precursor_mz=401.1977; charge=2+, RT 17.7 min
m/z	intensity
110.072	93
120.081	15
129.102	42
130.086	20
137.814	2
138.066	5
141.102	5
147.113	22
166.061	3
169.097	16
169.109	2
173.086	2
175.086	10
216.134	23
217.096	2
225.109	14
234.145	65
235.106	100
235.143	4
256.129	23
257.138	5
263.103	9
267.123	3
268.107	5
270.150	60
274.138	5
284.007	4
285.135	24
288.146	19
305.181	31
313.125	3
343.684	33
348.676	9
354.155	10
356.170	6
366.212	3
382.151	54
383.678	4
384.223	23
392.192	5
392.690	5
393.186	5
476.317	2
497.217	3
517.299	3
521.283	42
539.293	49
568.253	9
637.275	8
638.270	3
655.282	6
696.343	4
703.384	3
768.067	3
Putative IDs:
#1 DFHPASK, probability 95%
Molecular formula: C36H52N10O11 | Calculated monoisotopic mass: 800.3817 Da | Matched intensity: 85% | Bonds covered: 5 of 6 | Source protein: Corepressor interacting with RBPJ 1 (CIR1, Q86X95) | Protein positions: 13-19 | Taxon: Homo sapiens | Measured neutral mass: 800.381 Da | Order not shown by the fragments: H3-P4
Fragment matches:
147.113  y1
234.145  y2
305.181  y3
539.293  y5
270.150  y5^2
343.684  y6^2
263.103  b2
497.217  b4
568.253  b5
655.282  b6
129.102  y1-H2O
130.086  y1-NH3
216.134  y2-H2O
384.223  y4-H2O
521.283  y5-H2O
382.151  b3-H2O
637.275  b6-H2O
235.106  a2
392.192  p-H2O^2
141.102  internal PA-CO
169.097  internal PA
256.129  internal PAS
257.138  internal FH-CO
285.135  internal FH
393.186  internal HPAS
110.072  H immonium
120.081  F immonium

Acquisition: Sample source (organism): Homo sapiens. The proteins had been digested by trypsin. Frag. method: HCD.